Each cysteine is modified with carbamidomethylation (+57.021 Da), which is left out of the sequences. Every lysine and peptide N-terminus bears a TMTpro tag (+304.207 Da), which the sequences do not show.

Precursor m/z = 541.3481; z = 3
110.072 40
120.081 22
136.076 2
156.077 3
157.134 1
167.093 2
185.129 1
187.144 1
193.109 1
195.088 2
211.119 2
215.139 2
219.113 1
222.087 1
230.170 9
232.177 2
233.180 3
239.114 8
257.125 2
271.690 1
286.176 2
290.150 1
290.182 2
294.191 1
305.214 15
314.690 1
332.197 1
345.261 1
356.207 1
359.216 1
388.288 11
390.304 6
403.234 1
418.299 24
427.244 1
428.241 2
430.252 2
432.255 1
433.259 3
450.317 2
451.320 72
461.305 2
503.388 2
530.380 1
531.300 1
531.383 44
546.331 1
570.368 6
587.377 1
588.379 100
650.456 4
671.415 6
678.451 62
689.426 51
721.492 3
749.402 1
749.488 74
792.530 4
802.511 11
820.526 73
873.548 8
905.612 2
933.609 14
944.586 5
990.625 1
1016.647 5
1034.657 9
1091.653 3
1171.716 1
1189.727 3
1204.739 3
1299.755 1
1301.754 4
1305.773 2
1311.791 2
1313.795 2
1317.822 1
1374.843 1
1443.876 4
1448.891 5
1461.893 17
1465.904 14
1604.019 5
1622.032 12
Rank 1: LLFAALTHK (firm)
Elemental formula: C65[13C]14H130N14[15N]4O17; Calculated monoisotopic mass: 1621.0212 Da; Error: +0.8 ppm; Share of listed intensity explained: 85%; Cleavages seen: 8 of 8; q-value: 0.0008; From protein: Acetyl-coenzyme A synthetase (LOC103052928, A0A9F5MVD7); Location: 301-309; Species: Python bivittatus; Residues whose order the peaks leave open: none
Peak labels: 110.072 imm H; 120.081 imm F; 157.134 AL-CO internal; 185.129 AL internal; 187.144 LT-CO internal; 211.119 TH-CO internal; 215.139 LT internal; 219.113 FA internal; 239.114 TH internal; 286.176 ALT internal; 290.150 FAA internal; 305.214 intact tag; 332.197 LFA internal; 390.304 a1; 403.234 LFAA internal; 418.299 b1; 451.320 y1; 503.388 a2; 531.383 b2; 546.331 y7++; 570.368 y2-H2O; 588.379 y2; 650.456 a3; 671.415 y3-H2O; 678.451 b3; 689.426 y3; 721.492 a4; 749.488 b4; 792.530 a5; 802.511 y4; 820.526 b5; 873.548 y5; 905.612 a6; 933.609 b6; 944.586 y6; 1016.647 b7-H2O; 1034.657 b7; 1091.653 y7; 1171.716 b8; 1204.739 y8; 1622.032 precursor

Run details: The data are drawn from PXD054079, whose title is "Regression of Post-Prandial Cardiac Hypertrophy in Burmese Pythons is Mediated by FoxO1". Sample: Python bivittatus. The study asks how post-prandial cardiac hypertrophy in Burmese pythons regresses during fasting after a meal. Python ventricular tissue from several feeding timepoints (2 pythons per timepoint, 2 preparations per ventricle) was profiled by TMT-based proteomics alongside transcriptomics, and FoxO1 function was tested in cultured cardiomyocytes treated with post-fed python plasma. Sample details: material: heart ventricle tissue; mixed: pooled feeding timepoints (TMT multiplex). Proteolytic enzyme: trypsin. Instrument | Q Exactive HF-X. The software merged each recognised isotope cluster into one peak at charge 1.